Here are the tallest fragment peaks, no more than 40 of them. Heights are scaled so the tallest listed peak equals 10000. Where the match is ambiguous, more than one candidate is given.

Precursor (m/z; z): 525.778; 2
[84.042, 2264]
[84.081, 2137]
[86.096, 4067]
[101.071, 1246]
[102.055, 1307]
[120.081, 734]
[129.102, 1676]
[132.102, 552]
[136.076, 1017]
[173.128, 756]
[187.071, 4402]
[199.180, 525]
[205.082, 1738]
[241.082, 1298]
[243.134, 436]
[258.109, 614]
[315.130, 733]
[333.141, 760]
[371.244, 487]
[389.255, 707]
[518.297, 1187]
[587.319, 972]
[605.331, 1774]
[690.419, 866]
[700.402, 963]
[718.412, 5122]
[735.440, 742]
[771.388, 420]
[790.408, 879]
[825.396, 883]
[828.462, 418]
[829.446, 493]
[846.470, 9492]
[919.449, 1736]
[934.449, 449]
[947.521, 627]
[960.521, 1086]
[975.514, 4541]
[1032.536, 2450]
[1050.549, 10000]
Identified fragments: y2+ (205.082), y3+ (333.141), b3+ (389.255), b4+ (518.297), b5+ (605.331), b6+ (718.412), b7+ (846.470), b8+ (975.514), y2-H2O+ (187.071), y3-H2O+ (315.130), b3-H2O+ (371.244), b5-H2O+ (587.319), b6-H2O+ (700.402), b7-H2O+ (828.462), b7-NH3+ (829.446), a6+ (690.419), a8+ (947.521), prec+ (1050.549), int QE (258.109), immonium K-NH3 (84.081), immonium L/I (86.096), immonium Q (101.071), immonium E (102.055), immonium F (120.081)
Peptide: KLFESIQEG (99%)
Modified residues: none
Monoisotopic mass: 1049.5393 Da
Matched intensity: 76%
Source protein: MAP kinase-interacting serine/threonine-protein kinase 1 (MKNK1, Q9BUB5)
Taxon: Homo sapiens
Observed mass: 1049.541 Da
Stretches of unproven order: K1-F3

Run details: Taxon: Homo sapiens. The study characterises the HLA class I immunopeptidome of an Ewing sarcoma cell line expressing HLA-A*02:01 to find presented epitopes of the tumour-associated antigen LOXHD1. Cells were analysed before and after interferon gamma exposure, and the eluted peptides were fractionated into pools before LC-MS. Digestion protocol: none (no protease). MS instrument: Orbitrap Fusion.